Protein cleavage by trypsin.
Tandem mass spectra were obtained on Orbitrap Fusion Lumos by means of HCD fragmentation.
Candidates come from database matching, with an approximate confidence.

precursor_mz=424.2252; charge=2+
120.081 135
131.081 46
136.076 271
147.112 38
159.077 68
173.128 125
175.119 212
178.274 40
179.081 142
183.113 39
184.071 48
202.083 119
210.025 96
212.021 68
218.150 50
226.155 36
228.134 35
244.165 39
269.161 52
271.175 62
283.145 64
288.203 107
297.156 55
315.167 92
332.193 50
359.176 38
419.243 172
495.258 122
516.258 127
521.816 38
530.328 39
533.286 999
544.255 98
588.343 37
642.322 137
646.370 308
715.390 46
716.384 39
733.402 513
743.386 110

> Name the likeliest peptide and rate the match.
NSIMNIR, 95%

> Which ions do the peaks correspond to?
y1+ 175.12 | b2-H2O+ 184.07 | b2+ 202.08 | internal-NI 228.13 | y2-NH3+ 271.18 | y2+ 288.20 | b3-H2O+ 297.16 | b3+ 315.17 | internal-IMN 359.18 | y4-NH3+ 516.26 | y4+ 533.29 | y5+ 646.37 | y6-H2O+ 715.39 | y6-NH3+ 716.38 | y6+ 733.40